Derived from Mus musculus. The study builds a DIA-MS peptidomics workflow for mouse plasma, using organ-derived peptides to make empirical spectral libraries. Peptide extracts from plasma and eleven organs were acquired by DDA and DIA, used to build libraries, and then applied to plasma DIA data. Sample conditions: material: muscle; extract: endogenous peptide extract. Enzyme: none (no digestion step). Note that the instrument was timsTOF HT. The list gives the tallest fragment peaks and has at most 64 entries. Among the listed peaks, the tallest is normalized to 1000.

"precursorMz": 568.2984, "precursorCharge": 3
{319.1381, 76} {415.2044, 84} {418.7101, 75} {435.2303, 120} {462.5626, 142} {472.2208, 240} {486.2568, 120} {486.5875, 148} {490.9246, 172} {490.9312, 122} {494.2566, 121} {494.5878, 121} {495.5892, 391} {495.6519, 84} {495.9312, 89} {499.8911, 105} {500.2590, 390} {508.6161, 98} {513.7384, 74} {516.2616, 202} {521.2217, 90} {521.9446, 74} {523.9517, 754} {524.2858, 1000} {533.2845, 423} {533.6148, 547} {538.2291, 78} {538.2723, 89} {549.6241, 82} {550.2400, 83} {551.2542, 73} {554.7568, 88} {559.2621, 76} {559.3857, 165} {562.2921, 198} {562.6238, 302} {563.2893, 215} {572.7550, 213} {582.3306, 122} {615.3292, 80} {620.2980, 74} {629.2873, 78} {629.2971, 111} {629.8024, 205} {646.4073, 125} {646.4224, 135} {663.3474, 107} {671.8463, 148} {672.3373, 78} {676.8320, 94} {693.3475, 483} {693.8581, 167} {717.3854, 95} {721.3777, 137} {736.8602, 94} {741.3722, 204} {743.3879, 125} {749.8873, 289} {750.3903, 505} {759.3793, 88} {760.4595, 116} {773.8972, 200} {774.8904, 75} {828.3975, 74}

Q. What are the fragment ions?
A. y5 at 559.3857 | y6 +S at 646.4073 | y7 +N at 760.4595 | y13(2+) at 773.8972 | b7 at 828.3975 | b8(2+) +D at 472.2208 | b10(2+) +NS at 572.7550 | b11(2+) +L at 629.2971 | b12(2+) +K at 693.3475 | b13(2+) +I at 749.8873 | b11-18(2+) at 620.2980 | b13-17(2+) at 741.3722 | precursor-18(3+) at 562.2921 | precursor-17(3+) at 562.6238 | b13(2+) 13C at 750.3903

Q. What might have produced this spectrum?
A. {"GVNHEKYDNSLKIVS": "firm"}

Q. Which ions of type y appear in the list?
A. y5, y6, y7 and y13.

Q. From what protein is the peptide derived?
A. Glyceraldehyde-3-phosphate dehydrogenase (Gapdh, P16858), residues 132 to 146; the same sequence is also encoded elsewhere (other genes: 3).

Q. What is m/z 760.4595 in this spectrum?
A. m/z 760.4595 is labelled y7, which refers to the last 7 residues (NSLKIVS), charge 1+.